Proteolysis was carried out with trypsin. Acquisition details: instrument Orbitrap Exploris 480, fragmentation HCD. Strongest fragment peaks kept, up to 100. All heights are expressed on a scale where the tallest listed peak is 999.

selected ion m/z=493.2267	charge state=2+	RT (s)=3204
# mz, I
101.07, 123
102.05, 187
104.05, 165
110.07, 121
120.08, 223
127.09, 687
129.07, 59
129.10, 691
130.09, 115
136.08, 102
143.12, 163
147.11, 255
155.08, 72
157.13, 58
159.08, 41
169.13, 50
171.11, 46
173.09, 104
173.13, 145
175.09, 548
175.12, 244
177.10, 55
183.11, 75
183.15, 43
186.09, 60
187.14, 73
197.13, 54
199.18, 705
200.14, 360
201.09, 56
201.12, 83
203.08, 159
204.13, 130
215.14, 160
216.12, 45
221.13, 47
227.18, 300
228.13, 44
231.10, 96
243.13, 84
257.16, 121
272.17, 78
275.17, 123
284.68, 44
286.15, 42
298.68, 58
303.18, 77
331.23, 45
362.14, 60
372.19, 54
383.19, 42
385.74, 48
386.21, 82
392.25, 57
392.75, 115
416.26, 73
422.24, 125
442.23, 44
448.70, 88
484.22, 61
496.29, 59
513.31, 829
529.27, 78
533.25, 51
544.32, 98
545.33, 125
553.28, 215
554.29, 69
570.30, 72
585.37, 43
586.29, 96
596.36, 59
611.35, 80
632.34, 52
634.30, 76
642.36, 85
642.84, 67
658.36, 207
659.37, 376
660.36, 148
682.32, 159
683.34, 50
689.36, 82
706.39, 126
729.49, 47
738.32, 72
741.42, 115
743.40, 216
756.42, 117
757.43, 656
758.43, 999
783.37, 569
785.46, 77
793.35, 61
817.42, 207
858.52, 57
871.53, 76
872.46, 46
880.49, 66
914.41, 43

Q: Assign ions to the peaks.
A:
147.11,y1
204.13,y2
275.17,y3
422.24,y4
553.28,y5
682.32,y6
783.37,y7
914.41,y8
203.08,b2
129.10,y1-H2O
130.09,y1-NH3
257.16,y3-H2O
383.19,y7-H2O++
448.70,y8-H2O++
175.09,a2
362.14,MTE internal
102.05,immonium E
104.05,immonium M
120.08,immonium F

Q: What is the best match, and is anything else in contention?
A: AMTEMFAGK (99%)
Probable second peptide in the scan: KIGFEGGQM(+15.99)PLQR (3+), giving y1 175.12, y2 303.18, y3 416.26, y4 513.31, b6 632.34, b7 689.36, b8 817.42